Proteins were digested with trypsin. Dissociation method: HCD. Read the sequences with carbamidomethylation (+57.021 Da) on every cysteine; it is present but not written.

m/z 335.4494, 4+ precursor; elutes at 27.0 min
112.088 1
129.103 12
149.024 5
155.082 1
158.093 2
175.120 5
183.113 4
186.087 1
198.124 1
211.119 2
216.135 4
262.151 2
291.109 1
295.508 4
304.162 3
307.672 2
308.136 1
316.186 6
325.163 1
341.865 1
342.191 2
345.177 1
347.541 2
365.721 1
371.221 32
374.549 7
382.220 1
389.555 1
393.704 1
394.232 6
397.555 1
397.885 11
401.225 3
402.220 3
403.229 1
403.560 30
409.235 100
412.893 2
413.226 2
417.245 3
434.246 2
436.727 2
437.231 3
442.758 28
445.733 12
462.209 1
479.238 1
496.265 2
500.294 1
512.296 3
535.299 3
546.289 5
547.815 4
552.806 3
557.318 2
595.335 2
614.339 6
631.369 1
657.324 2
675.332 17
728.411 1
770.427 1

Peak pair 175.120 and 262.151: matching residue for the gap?
Spacing 87.031 -> serine (S), residue mass 87.032.

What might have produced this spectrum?
1. LNARPGVGGVRSR, 99%

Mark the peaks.
112.088 = immonium R-NH3, 155.082 = int(PG), 158.093 = y1-NH3, 175.120 = y1, 186.087 = int(NA), 262.151 = y2, 295.508 = y9+++, 307.672 = y6-NH3++, 316.186 = y6++, 342.191 = int(NAR), 347.541 = y10+++, 365.721 = y7++, 371.221 = y11+++, 382.220 = int(ARPG), 394.232 = y8++, 401.225 = y3-NH3, 409.235 = y12+++, 434.246 = y9-NH3++, 442.758 = y9++, 500.294 = y4-NH3, 512.296 = y10-NH3++, 535.299 = b5-NH3, 547.815 = y11-NH3++, 557.318 = y5-NH3, 614.339 = y6-NH3, 631.369 = y6, 770.427 = y8-NH3

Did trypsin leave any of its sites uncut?
1 found, after R11.

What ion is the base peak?
You are looking at y12+++ at m/z 409.235, which corresponds to the last 12 residues (NARPGVGGVRSR), charge 3+.